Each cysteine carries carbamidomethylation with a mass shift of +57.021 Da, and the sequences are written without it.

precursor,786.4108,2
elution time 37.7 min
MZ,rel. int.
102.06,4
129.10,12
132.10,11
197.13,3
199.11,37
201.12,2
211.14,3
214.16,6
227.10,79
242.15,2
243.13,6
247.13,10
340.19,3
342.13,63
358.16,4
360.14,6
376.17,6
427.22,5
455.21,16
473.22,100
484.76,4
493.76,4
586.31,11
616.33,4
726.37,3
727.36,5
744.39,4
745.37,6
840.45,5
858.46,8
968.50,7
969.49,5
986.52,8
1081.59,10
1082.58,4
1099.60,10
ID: QLKTSGEIELPEDL
How sure: 99%
Molecular formula: C68H114N16O26
Mass error: -1.3 ppm
Intensity explained: 90%
Cleavages seen: 7 of 13
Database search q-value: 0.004
Order taken from the database: Q1-L2, K3-E7, I8-E9
Peak annotations: 132.10 is y1, 247.13 is y2, 376.17 is y3, 473.22 is y4, 586.31 is y5, 242.15 is b2, 744.39 is b7, 986.52 is b9, 493.76 is b9++, 1099.60 is b10, 358.16 is y3-H2O, 455.21 is y4-H2O, 726.37 is b7-H2O, 727.36 is b7-NH3, 840.45 is b8-NH3, 968.50 is b9-H2O, 969.49 is b9-NH3, 484.76 is b9-H2O++, 1081.59 is b10-H2O, 1082.58 is b10-NH3, 214.16 is a2, 199.11 is PE-CO internal, 211.14 is LP internal, 227.10 is PE internal, 243.13 is EI internal, 340.19 is ELP internal, 342.13 is PED internal, 102.06 is immonium E

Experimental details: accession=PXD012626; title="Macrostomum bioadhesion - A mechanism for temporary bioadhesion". The sample under study is from Macrostomum lignano. Footprint, tail tissue or PNA pull-down proteins reduced (DTT), alkylated (iodoacetamide), digested with trypsin, chymotrypsin, V8, LysC or LysN, ZipTip C18 cleanup; nano-HPLC C18 column coupled to Q Exactive. Experimental condition: strain: DV1; material: adhesive footprints. The proteins were cleaved with chymotrypsin. Spectra were acquired by HCD fragmentation; the instrument was Q Exactive.